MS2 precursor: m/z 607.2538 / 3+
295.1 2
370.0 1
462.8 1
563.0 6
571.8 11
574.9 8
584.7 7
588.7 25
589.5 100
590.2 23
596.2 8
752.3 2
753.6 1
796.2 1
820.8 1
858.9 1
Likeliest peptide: NDDNHENNDNGTFSVK [60%] / anything else [40%]
Measured neutral mass: 1818.740 Da
Interpreted peaks: b5 (596.2)

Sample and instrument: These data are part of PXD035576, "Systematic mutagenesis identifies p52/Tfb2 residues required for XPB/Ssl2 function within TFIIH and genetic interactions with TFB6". The sample under study is from Saccharomyces cerevisiae. Sample conditions: material: Rad3-protein A immunoprecipitate (TFIIH) from whole-cell extract; medium: CSM minus leucine; extract: IgG pull-down, TEV elution, trypsin digest. Enzymatic digestion was performed using trypsin. MS instrument: Orbitrap Eclipse. Fragment tolerance: 0.5 m/z.